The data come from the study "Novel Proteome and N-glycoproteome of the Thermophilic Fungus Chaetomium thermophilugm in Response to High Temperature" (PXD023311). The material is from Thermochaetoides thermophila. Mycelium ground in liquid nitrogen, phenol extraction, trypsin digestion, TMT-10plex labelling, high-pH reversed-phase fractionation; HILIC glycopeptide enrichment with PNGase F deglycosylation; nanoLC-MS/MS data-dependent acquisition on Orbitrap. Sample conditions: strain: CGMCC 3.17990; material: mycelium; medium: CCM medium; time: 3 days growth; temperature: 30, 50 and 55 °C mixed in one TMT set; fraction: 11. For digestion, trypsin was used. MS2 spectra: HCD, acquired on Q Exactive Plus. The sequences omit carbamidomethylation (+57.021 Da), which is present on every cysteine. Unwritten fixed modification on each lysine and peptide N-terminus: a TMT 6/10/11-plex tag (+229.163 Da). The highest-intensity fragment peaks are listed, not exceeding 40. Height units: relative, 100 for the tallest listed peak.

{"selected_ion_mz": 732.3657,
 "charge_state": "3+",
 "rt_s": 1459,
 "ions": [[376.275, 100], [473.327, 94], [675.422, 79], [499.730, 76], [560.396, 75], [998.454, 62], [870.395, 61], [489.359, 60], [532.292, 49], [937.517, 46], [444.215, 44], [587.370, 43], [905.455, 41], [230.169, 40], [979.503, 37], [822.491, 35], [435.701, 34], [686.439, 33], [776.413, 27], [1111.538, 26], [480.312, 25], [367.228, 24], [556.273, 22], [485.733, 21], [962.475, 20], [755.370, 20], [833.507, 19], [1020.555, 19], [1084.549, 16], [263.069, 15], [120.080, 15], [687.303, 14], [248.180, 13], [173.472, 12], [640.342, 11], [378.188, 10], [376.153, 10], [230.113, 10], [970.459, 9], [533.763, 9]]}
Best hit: HICDDQLM[Oxidation]DFDALK - 0.99
PTMs: oxidation on M8
Calculated monoisotopic mass: 2194.0804 Da
Error: -2.3 ppm
Intensity explained: 66%
Bond coverage: 13 of 13
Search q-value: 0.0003
From protein: NADH dehydrogenase [ubiquinone] flavoprotein 1, mitochondrial (CTHT_0040970, G0SA46)
Protein positions: 356-369
Taxon: Chaetomium thermophilum
Matched peaks:
- immonium F, 120.080
- tag ion, 230.169
- int. M[Oxidation]D, 263.069
- b1, 367.228
- int. LM[Oxidation]D, 376.153
- y1, 376.275
- b4++, 378.188
- b5++, 435.701
- b2, 480.312
- y2, 489.359
- b6++, 499.730
- b7++, 556.273
- y3, 560.396
- b3, 640.342
- y4, 675.422
- b9++, 687.303
- b4, 755.370
- y5, 822.491
- b5, 870.395
- y6, 937.517
- a6, 970.459
- b6, 998.454
- y7-CH4SO, 1020.555
- y7, 1084.549
- b7, 1111.538